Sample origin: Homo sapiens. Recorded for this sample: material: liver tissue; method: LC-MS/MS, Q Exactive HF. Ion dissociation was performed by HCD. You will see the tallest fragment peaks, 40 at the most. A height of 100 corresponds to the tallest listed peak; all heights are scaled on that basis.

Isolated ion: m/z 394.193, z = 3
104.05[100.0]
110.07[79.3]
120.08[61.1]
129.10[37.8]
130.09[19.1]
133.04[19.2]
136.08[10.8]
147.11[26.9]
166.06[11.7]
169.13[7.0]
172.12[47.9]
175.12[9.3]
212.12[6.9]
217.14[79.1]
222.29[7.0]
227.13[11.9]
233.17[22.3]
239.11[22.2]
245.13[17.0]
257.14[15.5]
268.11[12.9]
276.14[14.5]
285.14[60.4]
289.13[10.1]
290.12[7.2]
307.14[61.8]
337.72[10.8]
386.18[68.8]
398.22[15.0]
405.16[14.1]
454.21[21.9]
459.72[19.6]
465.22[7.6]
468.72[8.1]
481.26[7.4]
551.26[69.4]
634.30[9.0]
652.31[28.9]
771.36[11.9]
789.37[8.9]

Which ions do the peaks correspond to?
[(147.11, "y1"), (307.14, "y2"), (454.21, "y3"), (551.26, "y4"), (276.14, "y4^2"), (652.31, "y5"), (789.37, "y6"), (468.72, "y7^2"), (245.13, "b2"), (129.10, "y1-18"), (130.09, "y1-17"), (289.13, "y2-18"), (290.12, "y2-17"), (634.30, "y5-18"), (771.36, "y6-18"), (386.18, "y6-18^2"), (459.72, "y7-18^2"), (217.14, "a2"), (239.11, "HT internal"), (257.14, "FH-28 internal"), (285.14, "FH internal"), (398.22, "IFH internal"), (405.16, "PFC(cam) internal"), (104.05, "imm(M)"), (110.07, "imm(H)"), (120.08, "imm(F)"), (133.04, "imm(C(cam))")]

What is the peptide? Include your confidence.
MIFHTPFC(cam)K
Match probability: 0.99

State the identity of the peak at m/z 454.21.
It is y3 at m/z 454.21: the last 3 residues (FCK), charge 1+.

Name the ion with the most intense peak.
m/z 104.05 is imm(M): the immonium ion of methionine.